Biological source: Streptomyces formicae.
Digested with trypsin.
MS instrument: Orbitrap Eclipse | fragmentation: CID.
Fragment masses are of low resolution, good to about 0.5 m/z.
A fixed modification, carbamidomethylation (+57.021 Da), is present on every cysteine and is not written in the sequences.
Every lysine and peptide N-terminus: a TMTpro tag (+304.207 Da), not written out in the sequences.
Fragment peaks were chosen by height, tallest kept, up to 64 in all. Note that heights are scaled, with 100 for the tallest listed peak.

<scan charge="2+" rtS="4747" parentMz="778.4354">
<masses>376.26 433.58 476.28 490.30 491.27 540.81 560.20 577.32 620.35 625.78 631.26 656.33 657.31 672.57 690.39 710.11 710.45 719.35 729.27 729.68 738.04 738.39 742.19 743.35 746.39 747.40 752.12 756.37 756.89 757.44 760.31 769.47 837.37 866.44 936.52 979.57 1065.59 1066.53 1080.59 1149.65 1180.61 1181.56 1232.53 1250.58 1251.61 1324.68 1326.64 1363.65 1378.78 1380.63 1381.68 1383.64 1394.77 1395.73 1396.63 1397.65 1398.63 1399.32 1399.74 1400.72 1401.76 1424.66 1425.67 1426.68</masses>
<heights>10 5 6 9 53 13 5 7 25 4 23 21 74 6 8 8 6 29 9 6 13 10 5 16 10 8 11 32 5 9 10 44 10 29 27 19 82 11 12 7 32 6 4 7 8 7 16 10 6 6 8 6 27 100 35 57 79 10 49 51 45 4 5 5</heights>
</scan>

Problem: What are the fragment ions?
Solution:
  476.28 y4
  577.32 y5 +T
  690.39 y6 +L
  837.37 y7 +F
  936.52 y8 +V
  1065.59 y9 +E
  1180.61 y10 +D
  376.26 b1 +A
  491.27 b2 +D
  620.35 b3 +E
  719.35 b4 +V
  866.44 b5 +F
  979.57 b6 +L
  1080.59 b7 +T
  1381.68 b10 +STL
  560.20 y5-NH3
  1149.65 b8-H2O
  1250.58 b9-H2O
  1251.61 b9-NH3
  1363.65 b10-H2O
  769.47 p-H2O++
  1066.53 y9 iso1
  1181.56 y10 iso1

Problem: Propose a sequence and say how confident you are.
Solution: ADEVFLTSTLR, almost certain

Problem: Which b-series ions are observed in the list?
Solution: b1, b2, b3, b4, b5, b6, b7 and b10.